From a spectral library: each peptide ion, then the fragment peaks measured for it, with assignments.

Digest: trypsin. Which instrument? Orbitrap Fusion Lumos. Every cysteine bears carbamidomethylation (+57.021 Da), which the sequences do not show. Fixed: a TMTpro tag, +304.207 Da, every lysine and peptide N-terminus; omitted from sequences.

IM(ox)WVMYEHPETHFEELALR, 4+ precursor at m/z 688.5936
110.071  51 imm. H
159.091  37 imm. W
175.118  47 y1+
226.810  21
226.826  100
230.169  7
235.119  6 int HP
267.111  6
283.171  16
288.202  11 y2+
305.213  10 whole tag
328.150  8 int PET
344.210  10
348.257  7
376.210  11
390.302  7 a1+
409.189  8
411.746  7
418.298  55 b1+
425.716  9
430.169  14 int YEH
435.270  9
451.318  16
465.208  7 int HPET
472.322  13 y4+
495.737  6
501.333  22 b2-CH4SO+
507.273  26
509.732  43
532.284  28
533.217  9
558.293  12 y9++
565.333  69 b2+
601.364  18 y5+
618.783  19
620.349  30
671.342  32 y11++
723.416  16 a3+
730.406  30 y6+
730.862  20 y12-H2O++
739.868  10 y12++
740.368  10 y12++ 13C
751.415  34 b3+
778.871  30
779.375  59
815.376  7
828.450  35
850.480  17 b4+
853.438  8
860.915  10
877.471  32 y7+
885.920  9 y14++
943.927  19
946.439  20
951.435  32 y15++
951.940  82
953.942  33
954.949  82
1014.533  15 y8+
1115.572  11 y9+
1229.806  6
1244.617  9 y10+
1341.672  57 y11+
2057.326  6
Posterior probability: 99%

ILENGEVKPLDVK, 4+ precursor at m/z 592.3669
183.149  24 int PL-CO
187.071  9 int GE
211.144  12 int PL
226.082  6 int EN-H2O
226.816  9
226.832  3
230.170  8
233.179  6
238.082  3
244.093  4 int EN
266.078  5
284.087  5
301.114  8 int ENG
305.214  79 whole tag
326.171  34 int PLD
367.124  6
388.288  100
390.304  17 a1+
397.245  6
405.314  10
416.248  30
418.299  82 b1+
438.280  34 y5++
451.320  82 y1+
461.305  54
503.389  3 a2+
515.352  3
530.375  3
531.383  82 b2+
550.389  53 y2+
560.372  7
632.429  6 a3+
654.431  41 y6++
660.425  71 b3+
665.415  76 y3+
677.450  6
703.964  16 y7++
718.442  10 int GEVK
732.459  11
737.943  10 b8-NH3++
746.455  62 b8++
774.468  20 b4+
778.500  24 y4+
813.479  8 b5-H2O+
831.490  29 b5+
857.544  7 y5-H2O+
874.551  3
875.552  92 y5+
915.513  3
932.537  6 a6+
942.522  2 b6-H2O+
943.506  27 b6-NH3+
960.532  52 b6+
1042.583  3 b7-NH3+
1059.601  9 b7+
1074.613  2
1076.625  6
1146.721  3
1147.715  5
1152.737  3
1153.737  3
1330.774  3
1331.767  4
1336.776  4
Posterior probability: 99%

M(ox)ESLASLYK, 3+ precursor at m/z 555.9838
120.081  11
136.075  16 imm. Y
173.128  10
226.155  3
226.628  4
226.822  37
230.170  9
233.181  4
249.159  5
254.149  7
274.160  3
291.150  7
293.662  7
305.215  11 whole tag
307.695  8 y2++
311.664  7
316.655  6
320.669  8
323.224  6
325.660  43
334.666  18
368.206  9
382.202  15
419.256  8
420.239  4
436.283  4
450.318  6
451.320  82 y1+
452.249  23 b1+
474.266  25
477.300  4
547.316  18
548.294  5
549.286  11
549.364  8
564.402  5
581.292  18 b2+
589.298  5
604.328  9 b3-CH4SO+
605.899  4
613.382  5
614.383  100 y2+
646.380  10
648.351  12
650.313  27 b3-H2O+
668.323  46 b3+
717.409  7 b4-CH4SO+
727.464  10 y3+
753.410  8 a4+
763.401  5 b4-H2O+
781.405  24 b4+
788.446  7 b5-CH4SO+
803.423  4
814.501  15 y4+
852.443  15 b5+
857.470  13
874.458  4
875.475  8 b6-CH4SO+
876.464  15
885.541  5 y5+
921.466  32 b6-H2O+
936.580  5
939.474  13 b6+
1021.531  5
Posterior probability: 99%

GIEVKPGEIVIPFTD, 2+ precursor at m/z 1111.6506
217.133  11
226.810  4
226.825  24
230.170  2
235.091  3 y2+
245.127  9
249.122  4
305.215  2 whole tag
346.175  6 int PFT
362.237  3 b1+
382.160  2 y3+
388.287  2
397.207  3 int PGEI
461.200  6 y4-H2O+
475.321  4 b2+
479.211  17 y4+
496.274  3 int PGEIV
554.371  2
568.368  19
592.294  4 y5+
604.361  8 b3+
609.356  2 int PGEIVI
645.402  2 b7++
696.430  4
703.429  9 b4+
709.927  32 b8++
710.428  34 b8++ 13C
752.472  8
765.977  3
766.468  44 b9++
766.970  62 b9++ 13C
802.003  8
802.507  11
815.507  4
816.002  52 b10++
816.504  100 b10++ 13C
859.042  6
872.545  23 b11++
873.045  50
928.577  3
974.596  4
978.598  2
980.619  3
1042.659  2
1107.723  2
1135.720  10 b5+
1136.730  11 b5+ 13C
1140.730  2
1156.010  2
1377.827  2
1418.846  3 b8+
1419.849  5 b8+ 13C
1470.861  4
1473.859  2
1476.886  3
1531.926  4 b9+
1532.932  4 b9+ 13C
1583.947  7
1587.958  3
1589.971  4
1630.998  6 b10+
1631.998  7 b10+ 13C
1744.078  3 b11+
1745.084  8
Posterior probability: 99%